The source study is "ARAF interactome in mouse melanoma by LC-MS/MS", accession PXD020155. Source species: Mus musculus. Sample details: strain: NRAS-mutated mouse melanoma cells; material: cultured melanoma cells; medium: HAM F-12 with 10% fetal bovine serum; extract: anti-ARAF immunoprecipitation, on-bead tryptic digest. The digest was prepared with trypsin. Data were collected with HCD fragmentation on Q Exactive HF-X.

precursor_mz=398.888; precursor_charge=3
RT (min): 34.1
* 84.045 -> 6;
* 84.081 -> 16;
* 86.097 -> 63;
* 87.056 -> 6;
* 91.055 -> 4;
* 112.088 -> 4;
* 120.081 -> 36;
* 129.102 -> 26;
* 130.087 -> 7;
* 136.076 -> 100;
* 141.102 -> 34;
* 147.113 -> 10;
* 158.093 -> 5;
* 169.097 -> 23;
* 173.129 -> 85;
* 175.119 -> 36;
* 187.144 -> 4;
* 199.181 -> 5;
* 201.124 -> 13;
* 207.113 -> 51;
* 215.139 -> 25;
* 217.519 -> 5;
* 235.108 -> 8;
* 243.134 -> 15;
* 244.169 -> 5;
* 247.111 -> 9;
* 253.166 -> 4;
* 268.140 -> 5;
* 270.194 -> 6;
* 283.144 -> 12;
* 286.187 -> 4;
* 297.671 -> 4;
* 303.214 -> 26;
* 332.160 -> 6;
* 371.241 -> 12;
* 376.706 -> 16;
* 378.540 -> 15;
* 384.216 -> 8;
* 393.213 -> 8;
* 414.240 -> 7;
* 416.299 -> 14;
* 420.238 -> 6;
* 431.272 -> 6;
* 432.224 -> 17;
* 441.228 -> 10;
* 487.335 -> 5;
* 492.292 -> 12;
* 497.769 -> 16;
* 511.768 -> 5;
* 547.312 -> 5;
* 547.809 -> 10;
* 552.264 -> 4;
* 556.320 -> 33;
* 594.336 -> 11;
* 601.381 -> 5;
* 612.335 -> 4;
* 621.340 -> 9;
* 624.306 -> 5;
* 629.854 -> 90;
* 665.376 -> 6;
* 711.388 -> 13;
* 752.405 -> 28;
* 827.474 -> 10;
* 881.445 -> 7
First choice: SLLESAYQRK - confident
Chemical formula: C52H87N15O17
Theoretical neutral mass: 1193.6404 Da
Bonds covered: 8 of 9
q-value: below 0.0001
Source protein: Paired amphipathic helix protein Sin3a (Sin3a, Q60520)
Position in protein: 1045-1054
Taxon: Mus musculus
Residues the ladder does not order: S1-L2
Identified fragments:
- 84.045: E-H2O immonium
- 84.081: K-NH3 immonium
- 86.097: L/I immonium
- 112.088: R-NH3 immonium
- 129.102: y1-H2O
- 130.087: y1-NH3
- 136.076: Y immonium
- 147.113: y1
- 173.129: a2
- 201.124: b2
- 207.113: internal AY-CO
- 215.139: internal LE-CO
- 235.108: internal AY
- 243.134: internal LE
- 286.187: y2-NH3
- 297.671: y4²⁺
- 303.214: y2
- 376.706: y6²⁺
- 393.213: precursor-NH3³⁺
- 431.272: y3
- 432.224: y7-H2O²⁺
- 441.228: y7²⁺
- 497.769: y8²⁺
- 594.336: y4
- 665.376: y5
- 752.405: y6
- 881.445: y7
Apparently also in the isolation window: PAYFQRPENALKR (4+), giving b2 169.097, y1 175.119, b3 332.160, y3 416.299, y4 487.335, y5 601.381, y7 827.474